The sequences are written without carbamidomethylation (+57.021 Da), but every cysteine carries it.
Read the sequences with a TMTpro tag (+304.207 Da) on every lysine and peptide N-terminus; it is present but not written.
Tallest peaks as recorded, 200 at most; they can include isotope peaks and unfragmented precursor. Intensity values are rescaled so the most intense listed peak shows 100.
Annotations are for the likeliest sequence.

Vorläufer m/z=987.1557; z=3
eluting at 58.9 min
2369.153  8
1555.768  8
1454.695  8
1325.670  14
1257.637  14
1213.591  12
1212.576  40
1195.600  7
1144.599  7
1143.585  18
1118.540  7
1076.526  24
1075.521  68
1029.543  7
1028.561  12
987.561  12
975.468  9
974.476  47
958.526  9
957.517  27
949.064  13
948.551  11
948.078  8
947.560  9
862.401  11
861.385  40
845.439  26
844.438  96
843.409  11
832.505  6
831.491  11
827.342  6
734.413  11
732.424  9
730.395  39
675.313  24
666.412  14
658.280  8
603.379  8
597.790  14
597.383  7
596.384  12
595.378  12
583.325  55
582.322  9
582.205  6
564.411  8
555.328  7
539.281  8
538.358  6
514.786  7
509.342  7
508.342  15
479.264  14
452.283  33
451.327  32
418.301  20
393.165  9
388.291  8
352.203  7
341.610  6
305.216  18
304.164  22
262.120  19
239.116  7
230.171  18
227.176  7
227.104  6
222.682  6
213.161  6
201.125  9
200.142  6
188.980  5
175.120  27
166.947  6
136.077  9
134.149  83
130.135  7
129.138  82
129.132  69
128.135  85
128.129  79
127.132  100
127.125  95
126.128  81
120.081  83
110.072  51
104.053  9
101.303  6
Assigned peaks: {"175.120": "y1 +R", "304.164": "y2 +E", "675.313": "y5 +QNE", "861.385": "y6 +W", "974.476": "y7 +L", "1075.521": "y8 +T", "1212.576": "y9 +H", "1325.670": "y10 +L", "1454.695": "y11 +E", "1555.768": "y12 +T", "452.283": "b1 +F", "583.325": "b2 +M", "730.395": "b3 +F", "844.438": "b4 +N", "957.517": "b5 +I", "1028.561": "b6 +A", "1143.585": "b7 +D", "1257.637": "b9 +GG", "658.280": "y5-17", "597.790": "y9-18^2+", "843.409": "y13-17^2+", "555.328": "a2", "239.116": "int. HT", "262.120": "int. FN", "104.053": "Imm-M", "110.072": "Imm-H", "120.081": "Imm-F", "305.216": "intact tag", "126.128": "reporter ion", "127.125": "reporter ion", "127.132": "reporter ion", "128.129": "reporter ion", "128.135": "reporter ion", "129.132": "reporter ion", "129.138": "reporter ion", "130.135": "reporter ion", "134.149": "reporter ion", "845.439": "b4 isotope", "958.526": "b5 isotope", "1076.526": "y8 isotope", "1144.599": "b7 isotope"}
Proposed peptide: FMFNIADGGFTELHTLWQNEER, 99%
Modifications: only the fixed ones
Theoretical neutral mass: 2958.4295 Da
Error: +5.3 ppm
Explained intensity: 77%
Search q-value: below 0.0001

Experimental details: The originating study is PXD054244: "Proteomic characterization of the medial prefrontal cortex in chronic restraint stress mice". The sample material stems from Mus musculus. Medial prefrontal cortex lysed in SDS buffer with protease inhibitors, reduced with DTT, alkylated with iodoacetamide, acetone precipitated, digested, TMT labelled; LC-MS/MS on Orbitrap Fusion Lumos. Recorded for this sample: material: medial prefrontal cortex. For digestion, trypsin was used. Spectrometer: Orbitrap Fusion Lumos.